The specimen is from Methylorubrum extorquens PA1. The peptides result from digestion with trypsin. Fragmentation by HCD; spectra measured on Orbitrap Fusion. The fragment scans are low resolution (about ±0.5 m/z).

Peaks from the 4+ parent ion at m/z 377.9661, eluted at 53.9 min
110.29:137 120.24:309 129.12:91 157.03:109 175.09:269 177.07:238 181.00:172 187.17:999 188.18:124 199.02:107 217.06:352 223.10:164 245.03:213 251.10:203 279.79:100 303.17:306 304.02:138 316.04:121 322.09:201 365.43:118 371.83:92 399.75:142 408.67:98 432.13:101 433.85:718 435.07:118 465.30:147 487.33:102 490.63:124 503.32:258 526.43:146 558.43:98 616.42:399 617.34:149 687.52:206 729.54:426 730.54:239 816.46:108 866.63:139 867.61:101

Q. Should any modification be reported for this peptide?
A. Nope.

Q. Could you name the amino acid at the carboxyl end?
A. Arginine [R].

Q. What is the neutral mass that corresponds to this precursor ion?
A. Neutral mass = 4 × (m/z − 1.00728) = 1507.835 Da.

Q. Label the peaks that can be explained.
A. 175.09 is y1 +R; 303.17 is y2 +K; 503.32 is y4 +AE; 616.42 is y5 +L; 729.54 is y6 +L; 365.43 is y6^2+; 866.63 is y7 +H; 433.85 is y7^2+; 490.63 is y8^2+ +I; 187.17 is a2; 617.34 is y5 isotope; 730.54 is y6 isotope

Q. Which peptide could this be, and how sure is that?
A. TIDEAIHLLAEKR
Estimated confidence: 0.98

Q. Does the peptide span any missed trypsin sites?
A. The peptide has 1, after K12.